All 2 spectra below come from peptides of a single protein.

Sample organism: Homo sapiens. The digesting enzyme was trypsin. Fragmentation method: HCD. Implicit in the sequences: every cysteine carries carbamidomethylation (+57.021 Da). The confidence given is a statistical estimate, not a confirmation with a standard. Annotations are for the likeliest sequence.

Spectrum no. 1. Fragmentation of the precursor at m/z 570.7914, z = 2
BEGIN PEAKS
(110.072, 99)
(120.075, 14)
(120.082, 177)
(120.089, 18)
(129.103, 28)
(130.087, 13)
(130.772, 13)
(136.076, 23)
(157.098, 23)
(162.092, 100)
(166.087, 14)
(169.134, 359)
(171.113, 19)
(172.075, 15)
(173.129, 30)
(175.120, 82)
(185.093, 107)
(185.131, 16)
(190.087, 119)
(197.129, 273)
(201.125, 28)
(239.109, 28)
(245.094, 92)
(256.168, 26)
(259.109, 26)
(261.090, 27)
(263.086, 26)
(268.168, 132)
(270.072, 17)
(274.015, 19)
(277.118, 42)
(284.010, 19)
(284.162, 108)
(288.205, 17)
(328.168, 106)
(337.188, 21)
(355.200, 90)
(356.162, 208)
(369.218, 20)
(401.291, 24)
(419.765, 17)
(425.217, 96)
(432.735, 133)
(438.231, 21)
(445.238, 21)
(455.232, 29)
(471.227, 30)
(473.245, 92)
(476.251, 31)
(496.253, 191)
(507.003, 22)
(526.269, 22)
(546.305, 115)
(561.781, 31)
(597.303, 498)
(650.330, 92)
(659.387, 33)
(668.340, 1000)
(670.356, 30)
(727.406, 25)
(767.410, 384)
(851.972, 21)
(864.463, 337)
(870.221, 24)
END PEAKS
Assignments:
y1	175.120
y3	425.217
y4	496.253
y5	597.303
y6	668.340
y7	767.410
y8	864.463
y8++	432.735
y9++	476.251
b1	190.087
b2	277.118
b4	473.245
y6-H2O	650.330
b2-H2O	259.109
b3-H2O	356.162
b4-H2O	455.232
b5-H2O	526.269
a1	162.092
parent-H2O++	561.781
int(SP-CO)	157.098
int(PV-CO)	169.134
int(VA)	171.113
int(SP)	185.093
int(PV)	197.129
int(PVA)	268.168
int(SPV)	284.162
int(SPVA)	355.200
int(PVAT)	369.218
imm. F	120.082
imm. Y	136.076
ID: (ac)-FSPVATASYR, probability 0.99

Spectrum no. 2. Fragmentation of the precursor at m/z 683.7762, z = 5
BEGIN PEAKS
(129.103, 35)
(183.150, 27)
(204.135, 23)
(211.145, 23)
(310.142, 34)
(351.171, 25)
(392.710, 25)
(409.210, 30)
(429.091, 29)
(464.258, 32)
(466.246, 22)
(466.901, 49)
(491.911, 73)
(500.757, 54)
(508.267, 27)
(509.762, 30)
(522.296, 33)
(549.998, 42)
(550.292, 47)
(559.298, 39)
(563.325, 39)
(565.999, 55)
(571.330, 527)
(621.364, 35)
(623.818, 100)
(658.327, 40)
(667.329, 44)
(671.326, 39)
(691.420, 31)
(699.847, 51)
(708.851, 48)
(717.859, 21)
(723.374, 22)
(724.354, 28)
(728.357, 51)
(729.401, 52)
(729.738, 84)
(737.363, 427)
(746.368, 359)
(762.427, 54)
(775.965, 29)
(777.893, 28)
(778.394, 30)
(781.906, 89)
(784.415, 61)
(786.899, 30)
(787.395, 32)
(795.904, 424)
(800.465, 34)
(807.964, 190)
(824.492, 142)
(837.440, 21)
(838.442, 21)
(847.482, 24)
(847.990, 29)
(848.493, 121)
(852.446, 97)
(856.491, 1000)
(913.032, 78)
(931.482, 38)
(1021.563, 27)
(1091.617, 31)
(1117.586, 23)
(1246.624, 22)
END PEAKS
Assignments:
y2	204.135
y3	351.171
y4	464.258
y5	563.325
y6	691.420
y10	1091.617
y15++	807.964
y16++	856.491
y16+++	571.330
y17++	913.032
b4	508.267
b5	671.326
b6	784.415
b6++	392.710
b7	931.482
b7++	466.246
b8++	509.762
b9	1117.586
b9++	559.298
b10	1246.624
b10++	623.818
b11++	667.329
b12++	717.859
b13++	746.368
b14++	795.904
b15++	852.446
y1-H2O	129.103
y15-CH4SO++	775.965
y16-CH4SO++	824.492
y16-H2O++	847.482
b8-H2O++	500.757
b9-H2O++	550.292
b11-H2O++	658.327
b12-H2O++	708.851
b13-H2O++	737.363
b14-H2O++	786.899
b14-NH3++	787.395
int(LP-CO)	183.150
int(LP)	211.145
int(PPD)	310.142
int(PPDV)	409.210
int(PPDVL)	522.296
int(PPDVLV)	621.364
y16-H2O++ iso1	847.990
ID: VRDHYIFSVESTGVLPPDVLVSEAIKVLM(ox)GK, probability 0.99

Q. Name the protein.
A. DNA-directed RNA polymerases I and III subunit RPAC1 (POLR1C, O15160).

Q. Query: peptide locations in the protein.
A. FSPVATASYR (225-234), VRDHYIFSVESTGVLPPDVLVSEAIKVLMGK (302-332).

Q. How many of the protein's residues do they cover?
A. 12% coverage, from 41 of 346 residues.